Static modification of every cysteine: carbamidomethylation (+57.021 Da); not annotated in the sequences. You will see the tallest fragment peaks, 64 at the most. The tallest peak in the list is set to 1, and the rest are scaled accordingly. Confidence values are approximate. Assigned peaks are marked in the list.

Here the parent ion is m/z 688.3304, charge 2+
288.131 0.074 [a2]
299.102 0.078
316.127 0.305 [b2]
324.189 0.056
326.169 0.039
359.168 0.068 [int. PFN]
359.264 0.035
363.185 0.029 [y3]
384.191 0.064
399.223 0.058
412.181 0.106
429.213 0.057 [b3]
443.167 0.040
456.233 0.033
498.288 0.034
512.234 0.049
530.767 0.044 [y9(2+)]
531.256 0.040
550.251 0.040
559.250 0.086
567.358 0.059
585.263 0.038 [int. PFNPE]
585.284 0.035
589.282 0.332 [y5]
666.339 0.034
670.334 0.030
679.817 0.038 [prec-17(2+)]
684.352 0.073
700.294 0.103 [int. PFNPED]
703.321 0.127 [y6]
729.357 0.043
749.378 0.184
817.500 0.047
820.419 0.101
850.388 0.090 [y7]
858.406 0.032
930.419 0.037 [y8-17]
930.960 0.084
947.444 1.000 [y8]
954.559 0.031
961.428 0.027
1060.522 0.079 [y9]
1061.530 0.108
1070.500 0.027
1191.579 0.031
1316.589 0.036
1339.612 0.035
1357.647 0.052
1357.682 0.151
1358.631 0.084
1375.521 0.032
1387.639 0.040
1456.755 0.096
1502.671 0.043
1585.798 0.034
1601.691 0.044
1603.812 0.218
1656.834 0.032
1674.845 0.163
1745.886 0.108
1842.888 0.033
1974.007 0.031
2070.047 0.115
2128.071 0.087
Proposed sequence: WEIPFNPEDTK [0.99]
Error: +0.5 ppm; Intensity explained: 44%; Bonds covered: 6 of 10; Observed mass: 1374.646 Da; Order taken from the database: W1-E2, P7-E8, D9-K11

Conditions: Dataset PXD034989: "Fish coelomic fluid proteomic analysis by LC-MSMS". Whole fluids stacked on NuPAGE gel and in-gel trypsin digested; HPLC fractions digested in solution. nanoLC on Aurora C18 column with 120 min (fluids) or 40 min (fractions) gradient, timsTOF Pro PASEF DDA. Proteolysis was carried out with trypsin. Spectra were acquired on timsTOF Pro.